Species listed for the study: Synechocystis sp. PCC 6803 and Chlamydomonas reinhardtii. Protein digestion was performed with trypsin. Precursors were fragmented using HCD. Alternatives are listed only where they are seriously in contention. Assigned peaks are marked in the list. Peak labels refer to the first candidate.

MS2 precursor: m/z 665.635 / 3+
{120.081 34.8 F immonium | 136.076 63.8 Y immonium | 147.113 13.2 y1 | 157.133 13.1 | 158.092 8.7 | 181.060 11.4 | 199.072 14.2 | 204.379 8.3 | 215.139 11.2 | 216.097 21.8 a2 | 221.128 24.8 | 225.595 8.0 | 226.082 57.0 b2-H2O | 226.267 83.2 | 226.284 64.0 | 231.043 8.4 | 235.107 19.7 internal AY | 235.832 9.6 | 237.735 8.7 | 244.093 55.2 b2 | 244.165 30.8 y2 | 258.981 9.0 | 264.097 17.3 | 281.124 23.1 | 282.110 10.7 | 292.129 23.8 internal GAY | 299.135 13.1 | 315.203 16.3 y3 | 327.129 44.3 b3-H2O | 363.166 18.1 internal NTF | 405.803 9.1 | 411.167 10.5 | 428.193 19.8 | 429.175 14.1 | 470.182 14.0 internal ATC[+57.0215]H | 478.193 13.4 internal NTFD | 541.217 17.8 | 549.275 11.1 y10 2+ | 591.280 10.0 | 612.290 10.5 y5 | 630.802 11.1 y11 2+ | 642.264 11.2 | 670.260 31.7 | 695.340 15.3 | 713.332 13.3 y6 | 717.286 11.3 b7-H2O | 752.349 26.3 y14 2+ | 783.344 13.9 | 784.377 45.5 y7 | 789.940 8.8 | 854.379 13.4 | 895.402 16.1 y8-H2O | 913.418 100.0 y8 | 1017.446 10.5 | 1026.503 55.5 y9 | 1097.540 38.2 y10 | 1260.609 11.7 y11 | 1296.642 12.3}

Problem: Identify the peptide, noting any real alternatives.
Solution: ENTFDGAYAIEATC[+57.0215]HAPK
Chance of being right: 99%
Close rivals: none

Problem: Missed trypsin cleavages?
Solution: No, none.

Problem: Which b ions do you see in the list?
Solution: b2.

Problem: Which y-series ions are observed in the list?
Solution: y1, y2, y3, y5, y6, y7, y8, y9, y10, y11 and y14.

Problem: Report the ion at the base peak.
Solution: The ion y8 gives the peak at m/z 913.418; it corresponds to the last 8 residues (EATCHAPK), charge 1+.